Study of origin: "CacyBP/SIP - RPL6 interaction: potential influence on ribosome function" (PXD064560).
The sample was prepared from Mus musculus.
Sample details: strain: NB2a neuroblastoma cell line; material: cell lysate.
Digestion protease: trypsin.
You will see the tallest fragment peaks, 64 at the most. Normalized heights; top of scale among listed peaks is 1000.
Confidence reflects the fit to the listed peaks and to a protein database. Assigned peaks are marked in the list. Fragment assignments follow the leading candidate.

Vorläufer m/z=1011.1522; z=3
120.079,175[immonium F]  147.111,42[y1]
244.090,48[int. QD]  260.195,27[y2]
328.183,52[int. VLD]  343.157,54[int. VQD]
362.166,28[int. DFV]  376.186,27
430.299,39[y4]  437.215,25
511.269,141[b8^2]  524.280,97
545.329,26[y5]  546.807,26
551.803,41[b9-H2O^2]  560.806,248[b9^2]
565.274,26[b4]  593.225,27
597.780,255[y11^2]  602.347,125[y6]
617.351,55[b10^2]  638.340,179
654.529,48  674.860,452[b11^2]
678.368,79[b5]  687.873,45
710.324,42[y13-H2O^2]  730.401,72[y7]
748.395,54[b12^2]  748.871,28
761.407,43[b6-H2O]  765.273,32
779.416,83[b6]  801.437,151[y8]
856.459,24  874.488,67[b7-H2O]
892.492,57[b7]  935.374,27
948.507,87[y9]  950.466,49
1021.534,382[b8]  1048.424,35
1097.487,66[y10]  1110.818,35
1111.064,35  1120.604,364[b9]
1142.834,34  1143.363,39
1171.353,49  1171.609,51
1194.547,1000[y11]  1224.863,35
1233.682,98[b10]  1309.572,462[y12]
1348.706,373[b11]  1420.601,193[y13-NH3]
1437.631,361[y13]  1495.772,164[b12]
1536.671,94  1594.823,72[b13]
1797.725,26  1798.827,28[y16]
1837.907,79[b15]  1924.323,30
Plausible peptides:
* LWHQLTLEVLDFVQDPC[+45.9877]FAQGDGLIK [probable, 90%]
PTMs: methylthio (MMTS) blocking on C17
Elemental formula: C139H211N33O39S2
Monoisotopic mass: 3030.4983 Da
Mass error: -21.0 ppm
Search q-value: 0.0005
Protein match: 26S proteasome non-ATPase regulatory subunit 13 (Psmd13, Q9WVJ2)
Location: 33-58
Organism: Mus musculus
Precursor neutral mass: 3030.435 Da
Residues whose order the peaks leave open: L1-Q4, G23-L24